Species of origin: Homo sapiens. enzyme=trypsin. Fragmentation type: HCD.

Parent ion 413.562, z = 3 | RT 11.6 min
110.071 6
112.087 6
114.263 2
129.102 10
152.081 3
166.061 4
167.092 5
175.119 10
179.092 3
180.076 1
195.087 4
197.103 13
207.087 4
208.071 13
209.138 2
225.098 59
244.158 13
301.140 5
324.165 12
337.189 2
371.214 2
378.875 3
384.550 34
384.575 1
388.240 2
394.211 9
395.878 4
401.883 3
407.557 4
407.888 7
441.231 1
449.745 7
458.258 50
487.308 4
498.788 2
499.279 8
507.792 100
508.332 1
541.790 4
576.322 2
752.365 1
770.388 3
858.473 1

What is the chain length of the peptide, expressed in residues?
The peptide is 11 residues long.

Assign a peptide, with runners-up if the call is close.
1) SHVKNGEVGRR, probability 99%

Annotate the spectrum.
  110.071 imm(H)
  112.087 imm(R-NH3)
  175.119 y1
  197.103 a2
  207.087 b2-H2O
  225.098 b2
  244.158 y4^2+
  324.165 b3
  337.189 y6^2+
  371.214 y3-NH3
  384.550 y10^3+
  388.240 y3
  394.211 y7^2+
  407.557 precursor-H2O^3+
  407.888 precursor-NH3^3+
  449.745 y8-NH3^2+
  458.258 y8^2+
  487.308 y4
  498.788 y9-H2O^2+
  499.279 y9-NH3^2+
  507.792 y9^2+
  576.322 y10^2+
  752.365 b7
  770.388 y7-NH3